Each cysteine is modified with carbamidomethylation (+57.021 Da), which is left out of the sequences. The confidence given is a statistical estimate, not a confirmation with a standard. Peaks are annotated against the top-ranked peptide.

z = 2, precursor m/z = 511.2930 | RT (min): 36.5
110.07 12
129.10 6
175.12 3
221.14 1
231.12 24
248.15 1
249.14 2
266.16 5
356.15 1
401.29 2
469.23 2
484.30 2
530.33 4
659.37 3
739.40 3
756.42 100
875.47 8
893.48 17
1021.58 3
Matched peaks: y1 +R (175.12), y3 +LL (401.29), y4 +E (530.33), y5 +E (659.37), y6 +P (756.42), y7 +H (893.48), b2 +KH (266.16), y6-NH3 (739.40), y7-H2O (875.47), b2-H2O (248.15), b2-NH3 (249.14), p (1021.58), int. PEE (356.15), int. PEEL (469.23), immonium H (110.07)
Assignment: KHPEELLR, 99%
Molecular formula: C45H76N14O13 | Share of listed intensity explained: 84% | Bonds covered: 6 of 7 | Stretches of unproven order: none

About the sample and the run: The peptides result from digestion with trypsin. Mass spectrometer used: Orbitrap Exploris 480.